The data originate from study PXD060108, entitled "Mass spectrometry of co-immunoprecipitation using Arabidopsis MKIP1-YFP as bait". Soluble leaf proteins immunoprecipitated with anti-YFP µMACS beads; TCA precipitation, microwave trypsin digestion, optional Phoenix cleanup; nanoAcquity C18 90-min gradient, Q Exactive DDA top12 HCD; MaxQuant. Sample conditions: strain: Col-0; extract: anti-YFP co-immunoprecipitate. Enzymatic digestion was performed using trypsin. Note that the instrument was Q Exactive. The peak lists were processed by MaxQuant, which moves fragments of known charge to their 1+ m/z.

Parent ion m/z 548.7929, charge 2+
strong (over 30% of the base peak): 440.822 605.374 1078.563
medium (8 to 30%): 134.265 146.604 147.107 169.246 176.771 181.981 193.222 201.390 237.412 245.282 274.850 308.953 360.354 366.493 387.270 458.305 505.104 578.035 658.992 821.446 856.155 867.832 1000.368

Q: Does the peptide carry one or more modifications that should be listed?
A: Modifications to report: none.

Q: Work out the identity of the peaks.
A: y3 +LVR (387.27) | y4 +A (458.31) | y5 +F (605.37) | y7 +TD (821.45)

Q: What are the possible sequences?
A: QFTDFALVR 99%

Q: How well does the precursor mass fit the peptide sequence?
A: Calc. m/z 548.7929, error 0.0 ppm.

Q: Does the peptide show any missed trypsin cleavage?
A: The peptide contains none.

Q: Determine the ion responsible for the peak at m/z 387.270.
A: mz=387.270; ion=y3; description=the last 3 residues (LVR), charge 1+

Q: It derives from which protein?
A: Phragmoplastin DRP1E (DRP1E, Q9FNX5), residues 102 to 110 (not unique: other genes encoding it, 2).